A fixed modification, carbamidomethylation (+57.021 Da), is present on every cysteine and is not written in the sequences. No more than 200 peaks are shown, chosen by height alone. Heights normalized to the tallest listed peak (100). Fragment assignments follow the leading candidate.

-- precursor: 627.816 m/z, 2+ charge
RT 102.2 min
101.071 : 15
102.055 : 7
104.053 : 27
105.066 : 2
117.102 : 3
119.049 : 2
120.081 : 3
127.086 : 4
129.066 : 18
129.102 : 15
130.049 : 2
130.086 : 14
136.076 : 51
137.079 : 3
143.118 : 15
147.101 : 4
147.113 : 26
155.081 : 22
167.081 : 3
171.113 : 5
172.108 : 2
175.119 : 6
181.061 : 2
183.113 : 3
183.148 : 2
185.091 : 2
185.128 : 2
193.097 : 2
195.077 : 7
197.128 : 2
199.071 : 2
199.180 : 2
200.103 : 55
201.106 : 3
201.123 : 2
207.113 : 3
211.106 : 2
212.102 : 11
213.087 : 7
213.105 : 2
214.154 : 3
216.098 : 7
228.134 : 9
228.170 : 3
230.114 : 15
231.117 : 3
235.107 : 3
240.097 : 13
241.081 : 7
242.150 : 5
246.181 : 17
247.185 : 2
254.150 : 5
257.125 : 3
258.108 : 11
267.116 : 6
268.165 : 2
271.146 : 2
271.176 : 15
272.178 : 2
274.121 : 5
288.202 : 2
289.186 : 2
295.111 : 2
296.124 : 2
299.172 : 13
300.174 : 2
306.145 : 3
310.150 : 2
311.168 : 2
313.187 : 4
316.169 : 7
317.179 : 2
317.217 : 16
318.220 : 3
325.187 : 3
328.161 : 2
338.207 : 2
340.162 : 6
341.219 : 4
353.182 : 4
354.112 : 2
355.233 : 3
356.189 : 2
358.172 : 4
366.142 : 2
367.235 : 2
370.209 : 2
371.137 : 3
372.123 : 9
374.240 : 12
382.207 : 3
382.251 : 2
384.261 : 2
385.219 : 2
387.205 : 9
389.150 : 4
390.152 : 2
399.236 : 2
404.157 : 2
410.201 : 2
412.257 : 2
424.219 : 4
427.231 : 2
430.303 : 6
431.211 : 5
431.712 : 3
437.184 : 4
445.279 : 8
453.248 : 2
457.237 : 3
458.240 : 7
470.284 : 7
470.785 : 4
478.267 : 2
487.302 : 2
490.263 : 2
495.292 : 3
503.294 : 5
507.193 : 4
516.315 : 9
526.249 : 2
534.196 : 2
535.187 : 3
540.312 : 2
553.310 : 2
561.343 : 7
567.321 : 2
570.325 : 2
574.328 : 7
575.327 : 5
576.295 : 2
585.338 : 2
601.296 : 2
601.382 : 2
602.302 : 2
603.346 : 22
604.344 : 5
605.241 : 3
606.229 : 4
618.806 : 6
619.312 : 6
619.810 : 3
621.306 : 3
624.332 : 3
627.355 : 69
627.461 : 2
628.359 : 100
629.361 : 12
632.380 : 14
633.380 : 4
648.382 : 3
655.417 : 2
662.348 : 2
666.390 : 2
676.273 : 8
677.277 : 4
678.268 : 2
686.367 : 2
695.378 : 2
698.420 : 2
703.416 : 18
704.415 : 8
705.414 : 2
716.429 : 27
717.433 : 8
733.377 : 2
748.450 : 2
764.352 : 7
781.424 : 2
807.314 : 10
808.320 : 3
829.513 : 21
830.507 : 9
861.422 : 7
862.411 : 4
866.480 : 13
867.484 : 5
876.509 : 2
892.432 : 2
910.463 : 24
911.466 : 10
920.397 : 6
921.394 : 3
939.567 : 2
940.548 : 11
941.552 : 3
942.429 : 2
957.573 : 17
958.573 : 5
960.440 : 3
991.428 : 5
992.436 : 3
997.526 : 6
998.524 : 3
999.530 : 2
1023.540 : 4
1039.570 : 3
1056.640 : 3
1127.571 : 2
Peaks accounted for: 147.113 (y1) | 246.181 (y2) | 317.217 (y3) | 430.303 (y4) | 561.343 (y5) | 632.380 (y6) | 703.416 (y7) | 866.480 (y8) | 997.526 (y9) | 258.108 (b2) | 389.150 (b3) | 129.102 (y1-18) | 130.086 (y1-17) | 228.170 (y2-18) | 240.097 (b2-18) | 241.081 (b2-17) | 371.137 (b3-18) | 372.123 (b3-17) | 534.196 (b4-18) | 535.187 (b4-17) | 605.241 (b5-18) | 676.273 (b6-18) | 807.314 (b7-18) | 920.397 (b8-18) | 991.428 (b9-18) | 101.071 (a1) | 230.114 (a2) | 618.806 (precursor-18^2+) | 274.121 (internal-AAM) | 306.145 (internal-YAA) | 316.169 (internal-AML) | 387.205 (internal-AAML) | 437.184 (internal-MYAA) | 102.055 (imm E) | 104.053 (imm M) | 136.076 (imm Y) | 137.079 (imm Y iso1) | 231.117 (a2 iso1) | 247.185 (y2 iso1) | 318.220 (y3 iso1) | 390.152 (b3 iso1) | 619.312 (precursor-18^2+ iso1) | 619.810 (precursor-18^2+ iso2) | 633.380 (y6 iso1) | 677.277 (b6-18 iso1) | 704.415 (y7 iso1) | 705.414 (y7 iso2) | 808.320 (b7-18 iso1) | 867.484 (y8 iso1) | 921.394 (b8-18 iso1) | 992.436 (b9-18 iso1) | 998.524 (y9 iso1) | 999.530 (y9 iso2)
Putative IDs: {"QEMYAAMLAVK": "99%"}
Mods: none | Monoisotopic mass: 1253.6148 Da | Explained intensity: 34% | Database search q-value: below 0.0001 | Species: Chlamydomonas reinhardtii | Observed mass: 1253.617 Da
Likely also present: EVRPALEDLPGMSAEAAK (3+, m/z 628.66): 289.186 (y3) | 385.219 (b3) | 553.310 (b5) | 576.295 (y6) | 666.390 (b6) | 910.463 (b8) | 1023.540 (b9)

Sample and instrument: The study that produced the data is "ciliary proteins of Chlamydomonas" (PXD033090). The sample was prepared from Chlamydomonas reinhardtii. Conditions of this sample: strain: 21gr (CC-1690, mt+); genotype: wild type; material: cilia. Peptides were generated by digestion with trypsin. The measurements used Q Exactive HF as the mass spectrometer and HCD for fragmentation.